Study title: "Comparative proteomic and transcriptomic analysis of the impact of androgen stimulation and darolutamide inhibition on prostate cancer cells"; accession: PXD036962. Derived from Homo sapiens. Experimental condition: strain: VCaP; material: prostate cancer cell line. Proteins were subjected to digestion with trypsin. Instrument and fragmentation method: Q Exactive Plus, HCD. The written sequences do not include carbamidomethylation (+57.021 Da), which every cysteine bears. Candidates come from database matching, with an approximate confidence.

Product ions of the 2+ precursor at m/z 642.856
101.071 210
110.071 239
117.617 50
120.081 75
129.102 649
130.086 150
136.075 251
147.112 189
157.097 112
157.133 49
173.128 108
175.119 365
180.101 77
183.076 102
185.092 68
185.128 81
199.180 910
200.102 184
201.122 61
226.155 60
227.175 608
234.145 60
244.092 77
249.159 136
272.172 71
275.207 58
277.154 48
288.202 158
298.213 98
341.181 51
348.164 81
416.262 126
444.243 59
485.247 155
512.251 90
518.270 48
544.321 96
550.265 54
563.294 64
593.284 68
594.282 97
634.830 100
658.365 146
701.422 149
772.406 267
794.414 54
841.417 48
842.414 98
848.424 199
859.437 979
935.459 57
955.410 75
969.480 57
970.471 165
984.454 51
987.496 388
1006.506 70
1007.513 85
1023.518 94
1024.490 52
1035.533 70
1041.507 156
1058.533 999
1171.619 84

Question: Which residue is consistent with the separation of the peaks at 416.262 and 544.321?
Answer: The gap amounts to 128.059; the matching residue is glutamine (Q) at residue mass 128.059.

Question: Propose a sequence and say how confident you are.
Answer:
* ILAQSNNQQLR 99%

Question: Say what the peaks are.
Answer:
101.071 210 Q immonium
110.071 239 ?
117.617 50 ?
120.081 75 ?
129.102 649 ?
130.086 150 ?
136.075 251 ?
147.112 189 ?
157.097 112 ?
157.133 49 LA-28 internal
173.128 108 ?
175.119 365 y1
180.101 77 ?
183.076 102 ?
185.092 68 ?
185.128 81 LA internal
199.180 910 a2
200.102 184 AQ internal
201.122 61 ?
226.155 60 ?
227.175 608 b2
234.145 60 ?
244.092 77 ?
249.159 136 ?
272.172 71 ?
275.207 58 ?
277.154 48 ?
288.202 158 y2
298.213 98 b3
341.181 51 ?
348.164 81 ?
416.262 126 y3
444.243 59 ?
485.247 155 y8-18^2
512.251 90 ?
518.270 48 ?
544.321 96 y4
550.265 54 ?
563.294 64 ?
593.284 68 ?
594.282 97 ?
634.830 100 ?
658.365 146 y5
701.422 149 ?
772.406 267 y6
794.414 54 ?
841.417 48 ?
842.414 98 y7-17
848.424 199 ?
859.437 979 y7
935.459 57 ?
955.410 75 ?
969.480 57 y8-18
970.471 165 y8-17
984.454 51 ?
987.496 388 y8
1006.506 70 ?
1007.513 85 ?
1023.518 94 ?
1024.490 52 ?
1035.533 70 ?
1041.507 156 y9-17
1058.533 999 y9
1171.619 84 y10

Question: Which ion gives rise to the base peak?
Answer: That's y9 at m/z 1058.533, in other words the last 9 residues (AQSNNQQLR), charge 1+.

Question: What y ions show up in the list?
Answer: y1, y2, y3, y4, y5, y6, y7, y8, y9 and y10.

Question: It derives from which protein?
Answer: Nuclear receptor coactivator 6 (NCOA6, Q14686), residues 110 to 120.